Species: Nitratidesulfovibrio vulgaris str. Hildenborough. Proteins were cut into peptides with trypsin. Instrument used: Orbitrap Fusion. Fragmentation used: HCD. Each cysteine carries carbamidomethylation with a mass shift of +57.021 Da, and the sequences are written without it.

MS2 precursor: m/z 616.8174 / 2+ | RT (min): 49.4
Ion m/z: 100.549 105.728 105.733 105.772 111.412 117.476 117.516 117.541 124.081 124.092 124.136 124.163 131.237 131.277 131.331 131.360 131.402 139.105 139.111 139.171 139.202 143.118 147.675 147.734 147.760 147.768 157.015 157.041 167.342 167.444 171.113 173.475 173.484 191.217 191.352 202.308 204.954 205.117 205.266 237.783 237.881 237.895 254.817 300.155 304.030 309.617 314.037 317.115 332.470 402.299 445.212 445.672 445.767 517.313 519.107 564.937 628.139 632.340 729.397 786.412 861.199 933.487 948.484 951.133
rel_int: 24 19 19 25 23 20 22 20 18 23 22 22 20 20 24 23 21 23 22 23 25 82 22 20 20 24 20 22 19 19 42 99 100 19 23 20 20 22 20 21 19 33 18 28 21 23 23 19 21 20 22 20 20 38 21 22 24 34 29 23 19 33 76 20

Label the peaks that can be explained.
y5 at 517.313; y6 +N(deam) at 632.340; y7 +P at 729.397; y8 +G at 786.412; y9 +F at 933.487; b2 +AV at 171.113; b3 +E at 300.155; a2 at 143.118

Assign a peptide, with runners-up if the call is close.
{"AVEFGPN(deam)ALTGR": "99%"}

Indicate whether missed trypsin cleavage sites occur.
It has none.

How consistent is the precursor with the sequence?
We calculate m/z 616.8171, so the error is +0.4 ppm.

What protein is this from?
Cation-transporting ATPase, E1-E2 family (DVU_1993, Q72AJ9), residues 38 to 49.